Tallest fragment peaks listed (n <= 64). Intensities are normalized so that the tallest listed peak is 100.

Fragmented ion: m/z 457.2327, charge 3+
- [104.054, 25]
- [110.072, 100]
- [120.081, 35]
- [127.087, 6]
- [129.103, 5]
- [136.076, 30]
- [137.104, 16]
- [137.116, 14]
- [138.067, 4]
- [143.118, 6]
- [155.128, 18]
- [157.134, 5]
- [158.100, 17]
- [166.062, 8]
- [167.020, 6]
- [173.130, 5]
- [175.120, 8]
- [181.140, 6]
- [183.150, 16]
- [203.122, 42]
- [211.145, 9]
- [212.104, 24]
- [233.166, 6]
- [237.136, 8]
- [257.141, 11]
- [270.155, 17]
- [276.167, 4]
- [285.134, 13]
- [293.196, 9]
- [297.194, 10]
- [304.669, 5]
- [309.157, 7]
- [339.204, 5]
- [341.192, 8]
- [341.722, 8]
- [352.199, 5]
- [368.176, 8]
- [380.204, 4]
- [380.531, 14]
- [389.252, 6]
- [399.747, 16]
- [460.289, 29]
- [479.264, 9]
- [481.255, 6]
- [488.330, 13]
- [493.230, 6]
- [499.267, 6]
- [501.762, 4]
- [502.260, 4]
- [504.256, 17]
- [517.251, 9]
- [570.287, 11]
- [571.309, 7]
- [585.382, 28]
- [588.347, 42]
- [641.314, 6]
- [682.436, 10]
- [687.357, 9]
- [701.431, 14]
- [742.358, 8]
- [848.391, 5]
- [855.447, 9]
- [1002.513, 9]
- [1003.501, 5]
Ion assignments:
y1 +K(+8) 155.128
y2 +D 270.155
y3 +A 341.192
y4 +Y 504.256
y5 +H 641.314
y6 +T 742.358
y7 +L 855.447
y8 +F 1002.513
y8++ 501.762
y9++ +H 570.287
y9+++ 380.531
b3 +MVH 368.176
y1-H2O 137.116
a2 203.122
int. VH 237.136
int. HF-CO 257.141
int. HF 285.134
int. LTH 352.199
int. HFLT 499.267
immonium M 104.054
immonium H 110.072
immonium F 120.081
immonium Y 136.076
y8++ isotope 502.260
Candidates:
1. MVHFLTHYADK(+8) (0.99)
Modified residues: a heavy SILAC label on K11 | Elemental formula: C57[13C]6H92N14[15N]2O16S | Explained intensity: 51% | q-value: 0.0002 | Organism: Homo sapiens

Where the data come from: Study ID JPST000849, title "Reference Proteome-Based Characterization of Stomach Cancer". Sample origin: Homo sapiens. Sample details: strain: SNU-16; material: cells; health: stomach cancer; fraction: fraction 6. The protein sample was treated with trypsin for digestion. The mass spectrometer used was Q Exactive, with HCD as the fragmentation method.